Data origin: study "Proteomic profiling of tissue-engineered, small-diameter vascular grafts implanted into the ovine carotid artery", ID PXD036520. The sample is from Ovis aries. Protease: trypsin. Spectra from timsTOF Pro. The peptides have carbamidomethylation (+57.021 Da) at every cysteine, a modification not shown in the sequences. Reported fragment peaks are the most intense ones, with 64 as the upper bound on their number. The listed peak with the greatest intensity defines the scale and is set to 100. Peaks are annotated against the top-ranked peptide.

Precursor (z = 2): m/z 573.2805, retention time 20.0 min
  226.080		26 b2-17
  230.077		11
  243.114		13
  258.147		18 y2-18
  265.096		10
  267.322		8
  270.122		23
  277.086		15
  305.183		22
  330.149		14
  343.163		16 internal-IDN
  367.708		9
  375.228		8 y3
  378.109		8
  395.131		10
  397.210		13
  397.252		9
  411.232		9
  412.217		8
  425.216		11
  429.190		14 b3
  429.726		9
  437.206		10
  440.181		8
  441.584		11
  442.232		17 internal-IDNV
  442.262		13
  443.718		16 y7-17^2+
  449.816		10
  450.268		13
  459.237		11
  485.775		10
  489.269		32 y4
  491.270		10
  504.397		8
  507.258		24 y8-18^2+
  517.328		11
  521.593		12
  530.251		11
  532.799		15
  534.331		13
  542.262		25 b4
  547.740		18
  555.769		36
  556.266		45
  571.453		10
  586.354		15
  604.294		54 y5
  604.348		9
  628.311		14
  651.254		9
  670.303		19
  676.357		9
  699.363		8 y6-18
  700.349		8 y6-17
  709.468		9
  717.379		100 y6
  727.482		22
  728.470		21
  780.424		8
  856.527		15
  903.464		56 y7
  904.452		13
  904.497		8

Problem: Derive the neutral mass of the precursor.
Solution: 1144.546 Da. Working: subtract the proton mass 1.00728 from the m/z, then multiply by 2.

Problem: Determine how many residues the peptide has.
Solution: Peptide length = 9 residues.

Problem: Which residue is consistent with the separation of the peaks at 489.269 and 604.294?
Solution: Peak-to-peak difference 115.025; matches aspartate (D), residue mass 115.027.

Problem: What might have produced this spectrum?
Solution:
  NQWIDNVEK (very high, 99%)